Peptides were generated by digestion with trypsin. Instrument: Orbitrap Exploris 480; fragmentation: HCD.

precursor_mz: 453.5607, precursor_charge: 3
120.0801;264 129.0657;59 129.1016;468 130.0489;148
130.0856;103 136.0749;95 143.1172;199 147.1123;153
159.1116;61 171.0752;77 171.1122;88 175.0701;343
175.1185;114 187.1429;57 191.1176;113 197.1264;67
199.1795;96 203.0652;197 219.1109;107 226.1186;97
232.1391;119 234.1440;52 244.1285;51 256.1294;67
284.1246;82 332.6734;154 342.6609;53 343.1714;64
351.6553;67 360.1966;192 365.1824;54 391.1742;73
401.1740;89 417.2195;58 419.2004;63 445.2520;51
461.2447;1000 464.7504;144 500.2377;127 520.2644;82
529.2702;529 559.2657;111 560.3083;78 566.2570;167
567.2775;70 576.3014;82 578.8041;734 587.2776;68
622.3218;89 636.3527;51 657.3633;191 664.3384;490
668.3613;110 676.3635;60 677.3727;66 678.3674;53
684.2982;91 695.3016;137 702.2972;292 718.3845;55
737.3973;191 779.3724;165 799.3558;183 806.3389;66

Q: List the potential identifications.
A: DSVERDPVTQGR, 99%

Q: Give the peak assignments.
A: y4+ = 461.2447, y10++ = 578.8041, y9++ = 529.2702, a2+ = 175.0701, b6+ = 702.2972, b2+ = 203.0652, y3+ = 360.1966, y6+ = 657.3633, b7+ = 799.3558, y8++ = 464.7504, b9++ = 500.2377, y2+ = 232.1391, y1+ = 175.1185, b6-H2O+ = 684.2982, int ERD = 401.1740, y11++ = 622.3218, b3-H2O+ = 284.1246, y9-H2O++ = 520.2644, y5+ = 560.3083, b7-H2O++ = 391.1742, b5+ = 587.2776, int PV = 197.1264, b6++ = 351.6553, y3-NH3+ = 343.1714

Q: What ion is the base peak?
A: m/z 461.2447 = y4+; the last 4 residues (TQGR), charge 1+.

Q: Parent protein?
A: Myosin motor domain-containing protein (hum-4, Q20456), residues 1737 to 1748.

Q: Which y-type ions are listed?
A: y1, y2, y3, y4, y5, y6, y8, y9, y10 and y11.

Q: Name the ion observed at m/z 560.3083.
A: The peak at m/z 560.3083 comes from y5+, that is, the last 5 residues (VTQGR), charge 1+.